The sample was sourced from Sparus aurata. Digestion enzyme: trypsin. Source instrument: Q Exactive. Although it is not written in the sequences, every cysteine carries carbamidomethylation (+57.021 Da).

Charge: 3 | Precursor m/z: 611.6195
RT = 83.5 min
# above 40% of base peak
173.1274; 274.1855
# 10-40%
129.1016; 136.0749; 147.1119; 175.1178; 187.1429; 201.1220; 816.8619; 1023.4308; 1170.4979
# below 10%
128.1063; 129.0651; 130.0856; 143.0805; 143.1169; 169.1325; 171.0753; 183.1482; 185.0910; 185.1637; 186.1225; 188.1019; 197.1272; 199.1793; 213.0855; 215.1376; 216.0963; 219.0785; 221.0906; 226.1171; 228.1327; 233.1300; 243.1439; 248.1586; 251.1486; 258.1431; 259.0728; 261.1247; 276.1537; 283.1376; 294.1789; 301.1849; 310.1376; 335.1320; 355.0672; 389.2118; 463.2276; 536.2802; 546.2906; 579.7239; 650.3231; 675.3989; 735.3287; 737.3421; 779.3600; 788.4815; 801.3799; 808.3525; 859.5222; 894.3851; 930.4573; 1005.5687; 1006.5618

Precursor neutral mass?
1831.837 Da; that is (m/z − 1.00728) times 3.

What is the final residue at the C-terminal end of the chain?
Arginine (R).

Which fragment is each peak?
175.1178 y1 +R, 274.1855 y2 +V, 389.2118 y3 +D, 536.2802 y4 +F, 650.3231 y5 +N, 779.3600 y6 +E, 894.3851 y7 +D, 1023.4308 y8 +E, 1170.4979 y9 +F, 735.3287 y12 2+ +GNK, 816.8619 y13 2+ +Y, 201.1220 b2 +SI, 808.3525 y13-NH3 2+, 173.1274 a2, 221.0906 int. YG, 243.1439 int. NK, 335.1320 int. YGN, 463.2276 int. YGNK, 136.0749 immonium Y

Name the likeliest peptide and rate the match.
SIYGNKFEDENFDVR (prob. 0.99)

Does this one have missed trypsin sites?
The peptide has 1, after K6.

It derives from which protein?
E3 SUMO-protein ligase RanBP2 (RANBP2, A0A671X3V7), residues 3005 to 3019.

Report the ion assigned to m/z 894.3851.
Peak m/z 894.3851 -> y7: the last 7 residues (DENFDVR), charge 1+.

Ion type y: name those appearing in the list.
y1, y2, y3, y4, y5, y6, y7, y8, y9, y12 and y13.